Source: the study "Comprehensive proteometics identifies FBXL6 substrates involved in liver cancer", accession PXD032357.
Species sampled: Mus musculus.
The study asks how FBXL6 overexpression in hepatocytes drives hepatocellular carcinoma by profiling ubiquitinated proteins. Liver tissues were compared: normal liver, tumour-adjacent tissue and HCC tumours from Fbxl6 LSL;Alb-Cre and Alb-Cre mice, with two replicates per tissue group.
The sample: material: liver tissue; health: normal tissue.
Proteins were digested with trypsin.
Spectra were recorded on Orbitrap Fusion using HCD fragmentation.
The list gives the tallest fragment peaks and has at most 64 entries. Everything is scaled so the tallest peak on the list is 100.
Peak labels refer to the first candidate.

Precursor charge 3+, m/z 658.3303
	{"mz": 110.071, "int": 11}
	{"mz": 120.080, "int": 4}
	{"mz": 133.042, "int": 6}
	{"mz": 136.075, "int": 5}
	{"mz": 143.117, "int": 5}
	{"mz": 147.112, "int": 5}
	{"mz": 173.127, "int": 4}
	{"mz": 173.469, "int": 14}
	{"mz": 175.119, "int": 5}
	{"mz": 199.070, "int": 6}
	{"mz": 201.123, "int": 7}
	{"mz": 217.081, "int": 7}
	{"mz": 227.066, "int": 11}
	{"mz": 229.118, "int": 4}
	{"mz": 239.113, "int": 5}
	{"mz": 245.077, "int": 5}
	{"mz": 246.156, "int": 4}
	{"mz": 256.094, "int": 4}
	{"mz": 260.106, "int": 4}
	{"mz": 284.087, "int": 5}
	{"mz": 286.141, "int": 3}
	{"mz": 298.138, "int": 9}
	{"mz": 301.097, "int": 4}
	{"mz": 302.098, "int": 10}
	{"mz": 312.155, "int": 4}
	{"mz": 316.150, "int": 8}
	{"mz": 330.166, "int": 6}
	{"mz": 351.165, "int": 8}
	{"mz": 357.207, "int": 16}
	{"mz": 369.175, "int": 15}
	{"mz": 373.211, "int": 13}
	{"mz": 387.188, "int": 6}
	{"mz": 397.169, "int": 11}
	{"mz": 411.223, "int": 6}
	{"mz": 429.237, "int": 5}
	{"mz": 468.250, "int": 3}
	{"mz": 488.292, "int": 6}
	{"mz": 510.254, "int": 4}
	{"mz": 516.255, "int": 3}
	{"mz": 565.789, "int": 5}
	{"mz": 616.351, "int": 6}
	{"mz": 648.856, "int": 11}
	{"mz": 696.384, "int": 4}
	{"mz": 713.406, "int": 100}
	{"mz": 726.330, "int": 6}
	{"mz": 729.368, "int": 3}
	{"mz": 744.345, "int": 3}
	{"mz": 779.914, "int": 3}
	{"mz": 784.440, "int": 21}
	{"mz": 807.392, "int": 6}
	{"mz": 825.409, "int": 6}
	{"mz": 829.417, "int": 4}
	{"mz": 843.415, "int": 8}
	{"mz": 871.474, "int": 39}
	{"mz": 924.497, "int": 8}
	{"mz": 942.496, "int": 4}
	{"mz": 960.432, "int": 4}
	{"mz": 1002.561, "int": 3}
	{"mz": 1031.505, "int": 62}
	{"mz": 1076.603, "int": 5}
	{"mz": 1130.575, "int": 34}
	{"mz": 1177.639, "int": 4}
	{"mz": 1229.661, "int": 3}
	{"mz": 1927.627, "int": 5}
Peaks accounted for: {"y1": 175.119, "y2": 246.156, "y3": 488.292, "y4": 616.351, "y5": 713.406, "y5²⁺": 357.207, "y6": 784.440, "y7": 871.474, "y8": 1031.505, "y8²⁺": 516.255, "y9": 1130.575, "y9²⁺": 565.789, "y10": 1229.661, "y13²⁺": 779.914, "b2": 245.077, "b3": 302.098, "b7": 744.345, "b8": 843.415, "y5-NH3": 696.384, "b2-H2O": 227.066, "b3-H2O": 284.087, "b4-H2O": 397.169, "b5-H2O": 510.254, "b7-H2O": 726.330, "b8-H2O": 825.409, "a2": 217.081, "int TV-CO": 173.127, "int TV": 201.123, "int LD": 229.118, "int VC(+57.02)": 260.106, "int DGL": 286.141, "int DTV-H2O": 298.138, "int LDT-H2O": 312.155, "int DTV": 316.150, "int LDT": 330.166, "int LDTV": 429.237, "imm(C(cam))": 133.042}
Best hit: EDGLLDTVVC(+57.02)SAPQK(+114.04)AR
Conf.: 99%
Modified residues: carbamidomethylation on C10 and a diglycine remnant of ubiquitin on K15 | Monoisotopic mass: 1971.9684 Da | Precursor mass error: +0.3 ppm | Bond coverage: 13 of 16